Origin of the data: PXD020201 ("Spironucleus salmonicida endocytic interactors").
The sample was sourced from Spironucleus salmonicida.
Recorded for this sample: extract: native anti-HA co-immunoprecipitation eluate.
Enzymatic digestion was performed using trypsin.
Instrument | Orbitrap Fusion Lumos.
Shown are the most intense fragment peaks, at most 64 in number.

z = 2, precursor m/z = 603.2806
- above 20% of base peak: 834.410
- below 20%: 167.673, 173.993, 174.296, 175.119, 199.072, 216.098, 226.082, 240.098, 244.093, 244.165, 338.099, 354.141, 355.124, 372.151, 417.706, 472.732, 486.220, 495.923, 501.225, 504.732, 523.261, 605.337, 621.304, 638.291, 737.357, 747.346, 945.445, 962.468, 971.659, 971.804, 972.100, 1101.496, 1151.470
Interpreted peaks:
- 834.410: y7
- 523.261: y4
- 638.291: y5
- 472.732: y8-H2O 2+
- 244.093: b2
- 372.151: b3
- 945.445: y8-NH3
- 216.098: a2
- 737.357: y6
- 962.468: y8
- 355.124: b3-NH3
- 226.082: b2-H2O
- 354.141: b3-H2O
- 417.706: y7 2+
- 175.119: y1
Putative peptide: NEQPVDSFNR
Match confidence: firm
Mods: none
Precursor mass error: -0.5 ppm
Stretches of unproven order: N1-E2, S7-N9